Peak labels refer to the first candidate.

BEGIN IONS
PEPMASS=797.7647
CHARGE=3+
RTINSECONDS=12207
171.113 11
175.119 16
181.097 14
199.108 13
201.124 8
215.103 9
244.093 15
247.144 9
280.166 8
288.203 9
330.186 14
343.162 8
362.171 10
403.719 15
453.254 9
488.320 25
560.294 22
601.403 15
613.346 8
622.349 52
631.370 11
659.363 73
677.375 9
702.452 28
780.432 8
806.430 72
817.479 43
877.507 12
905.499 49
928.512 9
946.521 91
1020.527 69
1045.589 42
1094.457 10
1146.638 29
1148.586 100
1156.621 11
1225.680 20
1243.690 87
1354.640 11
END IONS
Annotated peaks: y1 175.119, y2 288.203, y4 488.320, y5 601.403, y6 702.452, y7 817.479, y8 946.521, y9 1045.589, y10 1146.638, y11 1243.690, y11(2+) 622.349, b4 560.294, b5 659.363, b5(2+) 330.186, b6 806.430, b6(2+) 403.719, b7 905.499, b7(2+) 453.254, b8 1020.527, b9 1148.586, y8-H2O 928.512, y11-H2O 1225.680, y11-H2O(2+) 613.346, y12-H2O(2+) 677.375, a5 631.370, a7 877.507, int. PT-CO 171.113, int. PT-H2O 181.097, int. PT 199.108, int. TV 201.124, int. VD 215.103, int. DQ 244.093, int. VF 247.144, int. VDQ 343.162, int. FVD 362.171
Proposed peptide: RFQQVFVDQPTVEDTISILR (prob. 0.99)
Monoisotopic mass: 2390.2594 Da; Error: +5.4 ppm; Explained intensity: 95%; Bonds covered: 15 of 19

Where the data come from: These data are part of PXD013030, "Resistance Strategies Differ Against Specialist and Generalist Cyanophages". Experimental condition: organism: Synechococcus; treatment: cyanophage infection. The digesting enzyme was trypsin. MS instrument: Q Exactive | fragmentation: HCD.